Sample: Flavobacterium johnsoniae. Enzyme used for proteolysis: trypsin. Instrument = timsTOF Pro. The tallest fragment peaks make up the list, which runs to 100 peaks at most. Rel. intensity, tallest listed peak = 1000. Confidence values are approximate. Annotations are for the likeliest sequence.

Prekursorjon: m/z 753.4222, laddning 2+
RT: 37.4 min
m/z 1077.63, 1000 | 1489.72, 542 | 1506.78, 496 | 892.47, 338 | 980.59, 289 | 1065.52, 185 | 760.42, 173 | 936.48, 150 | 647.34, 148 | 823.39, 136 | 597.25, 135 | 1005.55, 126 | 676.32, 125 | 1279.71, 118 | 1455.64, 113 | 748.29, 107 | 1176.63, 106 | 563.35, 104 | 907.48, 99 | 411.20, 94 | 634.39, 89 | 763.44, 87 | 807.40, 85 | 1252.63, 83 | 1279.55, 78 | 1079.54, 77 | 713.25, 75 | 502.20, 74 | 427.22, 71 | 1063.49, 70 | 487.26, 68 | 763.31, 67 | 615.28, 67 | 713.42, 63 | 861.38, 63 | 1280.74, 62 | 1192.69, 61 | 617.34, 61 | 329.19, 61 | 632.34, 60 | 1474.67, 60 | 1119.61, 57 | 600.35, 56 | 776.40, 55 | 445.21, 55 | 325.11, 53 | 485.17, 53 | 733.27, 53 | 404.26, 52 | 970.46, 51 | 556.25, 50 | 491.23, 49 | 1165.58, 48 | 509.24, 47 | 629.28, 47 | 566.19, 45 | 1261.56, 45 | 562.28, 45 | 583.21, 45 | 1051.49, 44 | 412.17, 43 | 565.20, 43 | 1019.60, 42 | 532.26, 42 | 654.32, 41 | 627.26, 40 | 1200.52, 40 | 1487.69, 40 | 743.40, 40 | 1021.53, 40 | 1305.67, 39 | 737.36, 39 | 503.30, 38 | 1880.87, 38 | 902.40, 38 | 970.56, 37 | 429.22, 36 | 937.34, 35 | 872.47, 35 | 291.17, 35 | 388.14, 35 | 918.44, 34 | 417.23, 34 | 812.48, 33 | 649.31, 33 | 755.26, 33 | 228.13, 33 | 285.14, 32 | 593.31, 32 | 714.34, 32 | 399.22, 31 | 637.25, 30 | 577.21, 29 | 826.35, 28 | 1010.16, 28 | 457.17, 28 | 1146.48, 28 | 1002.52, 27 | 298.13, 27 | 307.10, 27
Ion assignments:
329.19 y3 +PGR
487.26 y5 +GT
600.35 y6 +I
713.42 y7 +L
812.48 y8 +V
980.59 y10 +PA
1077.63 y11 +P
228.13 b2 +NL
1019.60 b10
298.13 b3-NH3
411.20 b4-H2O
509.24 b5-NH3
776.40 b8-NH3
Proposed sequence: NLSNPPAVLIGTPGR
Match probability: 0.99
Molecular formula: C66H112N20O20
Theoretical neutral mass: 1504.8362 Da
Intensity explained: 22%
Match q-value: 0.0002
Source protein: Superfamily II DNA and RNA helicase (SAMN05444388_10423, A0A1M5M293)
Residues: 108-122
Protein's organism: Flavobacterium johnsoniae
Neutral mass: 1504.830 Da
Order taken from the database: N1-L2, S3-N4, P6-A7, G11-T12, P13-R15
Likely co-fragmented peptide: NSEGNLEEAGLFVK, 2+, precursor 753.88. Ions: b4 388.14, y5 563.35, y8 892.47, y9 1005.55, b12 1261.56, y12 1305.67